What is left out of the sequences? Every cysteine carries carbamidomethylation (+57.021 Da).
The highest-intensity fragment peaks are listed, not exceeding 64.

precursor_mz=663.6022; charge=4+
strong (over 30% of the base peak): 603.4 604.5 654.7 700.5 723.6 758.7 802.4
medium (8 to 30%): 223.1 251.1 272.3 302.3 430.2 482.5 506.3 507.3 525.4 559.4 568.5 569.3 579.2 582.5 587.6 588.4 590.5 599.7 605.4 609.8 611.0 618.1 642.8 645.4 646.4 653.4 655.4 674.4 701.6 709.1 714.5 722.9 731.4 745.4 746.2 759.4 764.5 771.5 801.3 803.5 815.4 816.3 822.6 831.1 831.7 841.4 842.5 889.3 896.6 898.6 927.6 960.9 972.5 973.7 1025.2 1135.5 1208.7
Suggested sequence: HIWTKDELLAPLVSGMEQPPHPR, 99%
Molecular formula: C120H187N33O33S
Theoretical neutral mass: 2650.3690 Da
Share of listed intensity explained: 43%
Backbone bonds with an ion: 13 of 22
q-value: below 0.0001
Species: Cutibacterium granulosum
Order not fixed by the main ion series: H1-I2, W3-L9, P20-H21, P22-R23
Ion assignments:
ion	m/z
y2	272.3
y4	506.3
y5	603.4
y5^2+	302.3
y6	731.4
y10	1135.5
y11^2+	618.1
y12^2+	674.4
y13^2+	722.9
y13^3+	482.5
y14^2+	758.7
y21^3+	801.3
b2	251.1
b14^2+	802.4
b15^2+	831.1
b16^2+	896.6
b17^2+	960.9
b18^2+	1025.2
y7-H2O	842.5
b6-NH3	764.5
b12-H2O^2+	700.5
a2	223.1

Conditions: Sample organism: Cutibacterium granulosum DSM 20700. Digested with trypsin. Note that the data were acquired on Orbitrap Fusion Lumos with CID fragmentation. Expect fragment mass errors of up to 0.5 m/z.